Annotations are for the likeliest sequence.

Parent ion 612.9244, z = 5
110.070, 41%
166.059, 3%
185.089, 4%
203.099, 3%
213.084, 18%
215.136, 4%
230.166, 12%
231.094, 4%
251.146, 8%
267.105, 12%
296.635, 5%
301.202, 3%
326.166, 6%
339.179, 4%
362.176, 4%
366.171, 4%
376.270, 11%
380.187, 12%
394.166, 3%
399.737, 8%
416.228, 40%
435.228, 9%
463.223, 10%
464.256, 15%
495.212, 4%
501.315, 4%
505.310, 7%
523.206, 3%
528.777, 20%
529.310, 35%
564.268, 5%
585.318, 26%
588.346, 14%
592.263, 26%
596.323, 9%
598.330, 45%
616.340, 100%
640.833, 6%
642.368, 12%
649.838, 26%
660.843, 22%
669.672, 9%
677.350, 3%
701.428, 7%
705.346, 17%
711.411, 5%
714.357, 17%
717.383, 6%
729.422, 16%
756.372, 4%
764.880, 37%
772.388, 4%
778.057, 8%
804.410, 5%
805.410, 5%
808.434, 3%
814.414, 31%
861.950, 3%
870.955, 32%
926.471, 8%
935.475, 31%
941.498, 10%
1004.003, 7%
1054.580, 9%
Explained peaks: 376.270 y1+, 505.310 y2+, 642.368 y3+, 399.737 y4++, 464.256 y5++, 528.777 y6++, 585.318 y7++, 649.838 y8++, 714.357 y9++, 764.880 y10++, 814.414 y11++, 870.955 y12++, 935.475 y13++, 1004.003 y14++, 669.672 y14+++, 778.057 y17+++, 301.202 b1+, 416.228 b2+, 529.310 b3+, 616.340 b4+, 729.422 b5+, 941.498 b7+, 1054.580 b8+, 596.323 b9++, 660.843 b10++, 717.383 b11++, 640.833 y8-H2O++, 756.372 y10-NH3++, 805.410 y11-H2O++, 861.950 y12-H2O++, 926.471 y13-H2O++, 598.330 b4-H2O+, 711.411 b5-H2O+, 808.434 b13-H2O++, 501.315 a3+, 588.346 a4+, 701.428 a5+, 185.089 int(PD-CO), 203.099 int(TE-CO), 213.084 int(PD), 231.094 int(TE), 251.146 int(LH), 267.105 int(HE), 326.166 int(IPD), 362.176 int(LHE-H2O), 366.171 int(DLH), 380.187 int(LHE), 463.223 int(PDLH), 495.212 int(DLHE), 592.263 int(PDLHE), 705.346 int(PDLHEI), 110.070 imm H, 230.166 whole tag
Potential peptides: {"[TMT6plex]-ADLSIPDLHEIVTEELEERHEK[TMT6plex]": "99%"}
Modified residues: a TMT 6/10/11-plex tag on the N-terminus and a TMT 6/10/11-plex tag on K22 | Theoretical neutral mass: 3059.6181 Da | Explained intensity: 95% | Cleavages seen: 20 of 21 | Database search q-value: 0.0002 | Taxon: Mus musculus

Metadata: Source species: Mus musculus. The sample: run type: fraction series; material: striatum; mixed conditions: vehicle + L-dopa and sitagliptin + L-dopa; fraction: fraction 11. The proteins had been digested by trypsin. Fragmentation by HCD; spectra measured on Orbitrap Exploris 240.